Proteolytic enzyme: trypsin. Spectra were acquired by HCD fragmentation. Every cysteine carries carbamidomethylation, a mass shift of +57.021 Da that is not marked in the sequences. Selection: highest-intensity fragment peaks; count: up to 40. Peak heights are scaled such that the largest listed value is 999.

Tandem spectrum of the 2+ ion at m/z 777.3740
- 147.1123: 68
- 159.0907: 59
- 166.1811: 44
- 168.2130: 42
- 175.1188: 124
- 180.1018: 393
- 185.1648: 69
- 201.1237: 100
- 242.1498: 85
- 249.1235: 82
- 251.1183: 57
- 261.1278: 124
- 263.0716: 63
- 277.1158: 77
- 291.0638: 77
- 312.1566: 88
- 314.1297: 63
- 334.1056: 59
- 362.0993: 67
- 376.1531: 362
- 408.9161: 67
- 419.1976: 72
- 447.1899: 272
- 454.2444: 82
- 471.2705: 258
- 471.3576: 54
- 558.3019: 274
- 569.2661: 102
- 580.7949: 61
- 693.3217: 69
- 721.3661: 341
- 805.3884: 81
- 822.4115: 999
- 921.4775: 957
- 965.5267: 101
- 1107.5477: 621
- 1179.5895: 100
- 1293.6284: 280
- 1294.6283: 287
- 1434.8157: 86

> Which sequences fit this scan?
LM(ox)DAWVTYSPAQR
Estimated probability: 99%
Competing matches: none close

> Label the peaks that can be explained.
y1+ 175.1188; y4+ 471.2705; y5+ 558.3019; y6+ 721.3661; y7+ 822.4115; y8+ 921.4775; y9+ 1107.5477; y11+ 1293.6284; b2+ 261.1278; b3+ 376.1531; b4+ 447.1899; y4-NH3+ 454.2444; y7-NH3+ 805.3884; y10-H2O++ 580.7949; b3-CH4SO+ 312.1566; a4+ 419.1976; internal VT 201.1237; internal M(ox)D 263.0716; internal M(ox)DA 334.1056; immonium W 159.0907; y11+ 13C 1294.6283

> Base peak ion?
m/z 822.4115 is y7+: the last 7 residues (TYSPAQR), charge 1+.